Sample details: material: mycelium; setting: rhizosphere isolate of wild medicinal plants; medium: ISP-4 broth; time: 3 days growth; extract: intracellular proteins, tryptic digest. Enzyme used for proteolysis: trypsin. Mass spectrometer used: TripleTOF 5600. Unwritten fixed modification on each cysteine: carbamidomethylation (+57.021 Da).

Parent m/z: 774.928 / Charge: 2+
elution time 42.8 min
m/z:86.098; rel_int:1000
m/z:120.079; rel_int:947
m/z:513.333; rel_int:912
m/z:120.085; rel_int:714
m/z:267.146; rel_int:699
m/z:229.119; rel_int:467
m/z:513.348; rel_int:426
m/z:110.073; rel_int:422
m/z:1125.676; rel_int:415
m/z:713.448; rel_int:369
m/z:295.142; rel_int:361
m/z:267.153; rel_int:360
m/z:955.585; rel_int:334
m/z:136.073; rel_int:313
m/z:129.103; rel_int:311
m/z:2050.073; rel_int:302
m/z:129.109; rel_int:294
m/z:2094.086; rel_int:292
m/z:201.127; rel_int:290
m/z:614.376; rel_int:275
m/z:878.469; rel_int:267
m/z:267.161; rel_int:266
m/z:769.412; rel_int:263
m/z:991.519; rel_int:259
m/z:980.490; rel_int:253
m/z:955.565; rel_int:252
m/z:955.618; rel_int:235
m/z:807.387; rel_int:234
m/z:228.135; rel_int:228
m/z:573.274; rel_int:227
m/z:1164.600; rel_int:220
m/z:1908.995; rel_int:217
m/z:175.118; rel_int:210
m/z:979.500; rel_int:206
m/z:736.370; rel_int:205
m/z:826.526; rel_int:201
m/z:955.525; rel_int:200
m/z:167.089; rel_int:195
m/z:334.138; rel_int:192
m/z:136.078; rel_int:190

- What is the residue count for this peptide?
  It contains 14 residues.

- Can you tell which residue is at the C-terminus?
  Lysine, symbol K.

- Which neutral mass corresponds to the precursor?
  It comes to 1547.841 Da, via (m/z − 1.00728) × 2.

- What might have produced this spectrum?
  FFEGLEIVTPGLVK - good

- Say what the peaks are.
    86.098 imm L/I
  120.079 imm F
  267.146 a2
  295.142 b2
  334.138 internal FEG
  513.333 y5
  614.376 y6
  713.448 y7
  826.526 y8
  955.585 y9
  1125.676 y11

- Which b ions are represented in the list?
  b2.